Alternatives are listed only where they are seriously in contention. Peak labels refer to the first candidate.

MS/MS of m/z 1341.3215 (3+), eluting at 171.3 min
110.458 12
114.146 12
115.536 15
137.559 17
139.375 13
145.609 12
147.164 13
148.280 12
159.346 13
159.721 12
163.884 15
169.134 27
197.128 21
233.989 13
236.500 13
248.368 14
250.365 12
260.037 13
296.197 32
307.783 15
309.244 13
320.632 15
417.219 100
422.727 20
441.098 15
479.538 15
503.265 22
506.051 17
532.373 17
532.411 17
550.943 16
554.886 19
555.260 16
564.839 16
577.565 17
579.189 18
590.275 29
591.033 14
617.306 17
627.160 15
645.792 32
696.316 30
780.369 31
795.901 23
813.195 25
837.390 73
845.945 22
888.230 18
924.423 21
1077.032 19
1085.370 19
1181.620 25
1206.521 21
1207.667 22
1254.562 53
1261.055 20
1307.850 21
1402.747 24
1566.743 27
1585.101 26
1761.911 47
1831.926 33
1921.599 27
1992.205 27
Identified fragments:
417.219,y_4
837.390,y_8
1254.562,y_12
1761.911,y_17
Suggested sequence: [+229.1629]-ASNNYGSM[+15.9949]EATTIVDVQYAPVVVISQTTSAFDGQGR (prob. 60%)
Observed mass: 4020.943 Da

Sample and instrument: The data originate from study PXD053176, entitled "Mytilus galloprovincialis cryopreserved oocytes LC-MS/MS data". Sample: Mytilus galloprovincialis. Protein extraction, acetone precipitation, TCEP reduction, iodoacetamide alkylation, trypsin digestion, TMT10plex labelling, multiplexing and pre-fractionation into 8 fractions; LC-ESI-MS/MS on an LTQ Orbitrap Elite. The sample: material: oocytes; multiplexed conditions: seawater control, DMSO 1.5 M, ethylene glycol 1.5 M, each cryoprotectant with flash freezing or monitored slow freezing; fraction: 5. Enzymatic digestion was performed using trypsin. Instrument for these spectra: LTQ Orbitrap Elite.